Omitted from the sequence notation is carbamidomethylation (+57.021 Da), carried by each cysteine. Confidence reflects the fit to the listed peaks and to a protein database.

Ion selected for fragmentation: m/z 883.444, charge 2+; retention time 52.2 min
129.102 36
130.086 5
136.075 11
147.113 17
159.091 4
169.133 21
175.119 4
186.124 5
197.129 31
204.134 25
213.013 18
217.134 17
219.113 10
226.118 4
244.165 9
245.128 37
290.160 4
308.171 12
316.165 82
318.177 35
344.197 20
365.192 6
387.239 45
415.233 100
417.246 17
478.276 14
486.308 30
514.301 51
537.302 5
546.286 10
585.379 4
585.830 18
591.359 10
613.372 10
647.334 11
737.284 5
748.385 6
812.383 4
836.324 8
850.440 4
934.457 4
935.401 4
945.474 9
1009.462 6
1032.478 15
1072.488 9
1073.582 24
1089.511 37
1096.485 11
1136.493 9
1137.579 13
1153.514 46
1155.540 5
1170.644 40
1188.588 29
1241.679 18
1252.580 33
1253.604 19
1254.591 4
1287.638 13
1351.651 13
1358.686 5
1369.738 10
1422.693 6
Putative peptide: VPFAVVGSNM[Oxidation]TTEVNGK
Assignment confidence: 99%
Mods: oxidation on M10; Elemental formula: C76H124N20O26S; Bond coverage: 14 of 16; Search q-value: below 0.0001; Protein: Septin-7 (DPMN_193082, A0A9D3Y618); Residues: 306-322; Organism: Dreissena polymorpha; Neutral mass: 1764.873 Da
Identified fragments:
m/z 129.10: y1-H2O
m/z 130.09: y1-NH3
m/z 147.11: y1
m/z 169.13: a2
m/z 186.12: y2-H2O
m/z 197.13: b2
m/z 204.13: y2
m/z 217.13: int(PF-CO)
m/z 219.11: int(FA)
m/z 245.13: int(PF)
m/z 316.17: int(PFA)
m/z 318.18: y3
m/z 344.20: b3
m/z 387.24: a4
m/z 415.23: b4
m/z 417.25: y4
m/z 486.31: a5
m/z 514.30: b5
m/z 546.29: y5
m/z 585.38: a6
m/z 613.37: b6
m/z 647.33: y6
m/z 748.39: y7
m/z 1009.46: y9
m/z 1089.51: y11-CH4SO
m/z 1096.49: y10
m/z 1136.49: y11-NH3
m/z 1153.51: y11
m/z 1188.59: y12-CH4SO
m/z 1252.58: y12
m/z 1351.65: y13
m/z 1358.69: y14-CH4SO
m/z 1422.69: y14

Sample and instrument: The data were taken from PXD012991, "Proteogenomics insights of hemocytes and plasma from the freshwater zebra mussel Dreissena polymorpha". Sample origin: Dreissena polymorpha. Proteins were cut into peptides with trypsin. MS/MS acquired on Q Exactive.